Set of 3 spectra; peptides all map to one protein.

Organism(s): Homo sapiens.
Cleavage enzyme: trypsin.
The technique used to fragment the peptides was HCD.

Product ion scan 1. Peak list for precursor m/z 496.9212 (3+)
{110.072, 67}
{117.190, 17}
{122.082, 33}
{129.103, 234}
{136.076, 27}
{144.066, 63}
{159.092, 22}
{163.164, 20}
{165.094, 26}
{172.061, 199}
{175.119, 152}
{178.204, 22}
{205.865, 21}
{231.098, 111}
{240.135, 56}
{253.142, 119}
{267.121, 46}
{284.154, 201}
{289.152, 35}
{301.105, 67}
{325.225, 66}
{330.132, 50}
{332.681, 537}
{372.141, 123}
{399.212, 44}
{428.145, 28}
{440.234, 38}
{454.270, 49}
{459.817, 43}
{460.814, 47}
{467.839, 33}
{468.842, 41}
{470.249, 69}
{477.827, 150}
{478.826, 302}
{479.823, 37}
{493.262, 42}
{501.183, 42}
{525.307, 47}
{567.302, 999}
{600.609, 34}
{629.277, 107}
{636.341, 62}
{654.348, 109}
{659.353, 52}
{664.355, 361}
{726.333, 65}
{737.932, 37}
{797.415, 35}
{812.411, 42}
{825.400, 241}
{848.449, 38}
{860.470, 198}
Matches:
  (ac)-EEAEKPVPPASHR: 99%
Ions assigned:
y1: 175.119
y3: 399.212
y4: 470.249
y5: 567.302
y5++: 284.154
y6: 664.355
y6++: 332.681
y8: 860.470
y12++: 659.353
b1: 172.061
b2: 301.105
b3: 372.141
b4: 501.183
b5: 629.277
b6: 726.333
b7: 825.400
a1: 144.066
KPV internal: 325.225
EAE internal: 330.132
EKPV internal: 454.270
immonium H: 110.072

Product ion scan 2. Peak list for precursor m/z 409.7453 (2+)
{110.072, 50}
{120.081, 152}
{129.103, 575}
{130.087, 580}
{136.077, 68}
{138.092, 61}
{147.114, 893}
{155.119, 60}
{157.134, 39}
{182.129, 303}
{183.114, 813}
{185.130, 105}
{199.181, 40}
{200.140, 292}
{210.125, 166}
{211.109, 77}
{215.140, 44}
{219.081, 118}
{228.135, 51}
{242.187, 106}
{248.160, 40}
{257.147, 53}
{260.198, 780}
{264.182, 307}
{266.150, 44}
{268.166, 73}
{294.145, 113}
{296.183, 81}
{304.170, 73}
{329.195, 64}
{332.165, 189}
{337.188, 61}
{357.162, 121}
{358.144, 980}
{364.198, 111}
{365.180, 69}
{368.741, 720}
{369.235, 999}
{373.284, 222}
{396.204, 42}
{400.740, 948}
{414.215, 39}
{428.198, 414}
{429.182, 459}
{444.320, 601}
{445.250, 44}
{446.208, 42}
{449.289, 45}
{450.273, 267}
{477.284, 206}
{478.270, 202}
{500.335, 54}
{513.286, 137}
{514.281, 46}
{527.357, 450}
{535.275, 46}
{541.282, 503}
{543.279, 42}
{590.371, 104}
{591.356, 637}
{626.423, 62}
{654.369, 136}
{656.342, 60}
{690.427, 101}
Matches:
  QVM(ox)ALLK: 99%
Ions assigned:
y1: 147.114
y2: 260.198
y3: 373.284
y4: 444.320
y5: 591.356
y5++: 296.183
y6: 690.427
b2: 228.135
b4: 446.208
y1-H2O: 129.103
y1-NH3: 130.087
y2-H2O: 242.187
y5-CH4SO: 527.357
y5-CH4SO++: 264.182
y6-CH4SO: 626.423
b2-H2O: 210.125
b2-NH3: 211.109
b3-H2O: 357.162
b3-NH3: 358.144
b4-H2O: 428.198
b4-NH3: 429.182
b5-H2O: 541.282
b6-H2O: 654.369
a2: 200.140
parent-H2O++: 400.740
AL-CO internal: 157.134
AL internal: 185.130
M(ox)A internal: 219.081
M(ox)AL internal: 332.165
M(ox)ALL internal: 445.250

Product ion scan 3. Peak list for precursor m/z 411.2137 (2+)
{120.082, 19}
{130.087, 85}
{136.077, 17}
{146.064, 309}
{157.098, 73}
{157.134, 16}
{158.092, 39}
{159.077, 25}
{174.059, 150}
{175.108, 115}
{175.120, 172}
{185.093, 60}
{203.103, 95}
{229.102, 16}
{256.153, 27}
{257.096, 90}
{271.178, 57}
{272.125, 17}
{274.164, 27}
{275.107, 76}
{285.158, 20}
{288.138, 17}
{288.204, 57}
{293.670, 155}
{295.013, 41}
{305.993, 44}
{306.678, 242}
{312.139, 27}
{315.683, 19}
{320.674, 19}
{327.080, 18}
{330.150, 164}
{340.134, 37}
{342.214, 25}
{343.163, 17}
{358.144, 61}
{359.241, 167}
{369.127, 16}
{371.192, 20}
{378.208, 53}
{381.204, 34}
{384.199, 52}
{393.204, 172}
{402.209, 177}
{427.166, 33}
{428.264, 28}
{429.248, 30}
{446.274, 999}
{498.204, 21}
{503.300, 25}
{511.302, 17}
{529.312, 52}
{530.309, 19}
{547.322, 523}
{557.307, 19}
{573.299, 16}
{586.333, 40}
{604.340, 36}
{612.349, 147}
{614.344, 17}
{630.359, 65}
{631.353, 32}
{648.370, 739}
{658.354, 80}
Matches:
  (ac)-MTTSALR: 99%
Ions assigned:
y1: 175.120
y2: 288.204
y3: 359.241
y4: 446.274
y5: 547.322
y5++: 274.164
y6: 648.370
b1: 174.059
b2: 275.107
y1-NH3: 158.092
y2-NH3: 271.178
y3-NH3: 342.214
y4-H2O: 428.264
y4-NH3: 429.248
y5-H2O: 529.312
y6-H2O: 630.359
y6-H2O++: 315.683
b2-H2O: 257.096
b3-H2O: 358.144
a1: 146.064
parent-H2O++: 402.209
SA internal: 159.077
TT-CO internal: 175.108
TT-H2O internal: 185.093
TT internal: 203.103

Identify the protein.
Epsin-3 (EPN3, Q9H201).

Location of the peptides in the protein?
MTTSALR (1-7), QVMALLK (129-135), EEAEKPVPPASHR (223-235).

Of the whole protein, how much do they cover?
The peptides cover 27 of the 632 residues, i.e. 4%.